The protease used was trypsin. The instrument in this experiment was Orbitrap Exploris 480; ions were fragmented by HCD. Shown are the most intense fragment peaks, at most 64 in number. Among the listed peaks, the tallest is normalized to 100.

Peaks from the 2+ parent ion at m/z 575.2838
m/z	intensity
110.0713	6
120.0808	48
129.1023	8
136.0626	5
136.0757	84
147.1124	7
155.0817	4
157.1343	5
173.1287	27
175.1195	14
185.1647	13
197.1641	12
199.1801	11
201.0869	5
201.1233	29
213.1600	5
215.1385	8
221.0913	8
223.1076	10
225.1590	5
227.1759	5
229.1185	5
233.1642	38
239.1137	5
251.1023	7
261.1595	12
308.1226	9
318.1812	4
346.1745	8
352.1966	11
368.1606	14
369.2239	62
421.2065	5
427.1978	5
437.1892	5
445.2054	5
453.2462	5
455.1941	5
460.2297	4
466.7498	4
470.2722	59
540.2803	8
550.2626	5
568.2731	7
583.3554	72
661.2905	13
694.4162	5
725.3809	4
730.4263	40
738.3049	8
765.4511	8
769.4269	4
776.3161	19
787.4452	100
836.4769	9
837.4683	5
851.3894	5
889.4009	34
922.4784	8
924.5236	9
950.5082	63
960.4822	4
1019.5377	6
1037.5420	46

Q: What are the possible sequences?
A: FIIDC[+45.9877]ISHR
Match probability: 0.95
Other possibilities: -

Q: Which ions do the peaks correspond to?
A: 110.0713 (immonium H); 120.0808 (immonium F); 175.1195 (y1); 233.1642 (a2); 261.1595 (b2); 445.2054 (y7++); 661.2905 (y5); 776.3161 (y6); 889.4009 (y7)
Probable co-eluting peptide: LSYGFLTPPR, charge 2, m/z 575.82; its peaks: 201.1233 (b2); 369.2239 (y3); 421.2065 (b4); 470.2722 (y4); 568.2731 (b5); 583.3554 (y5); 730.4263 (y6); 787.4452 (y7); 950.5082 (y8); 1037.5420 (y9)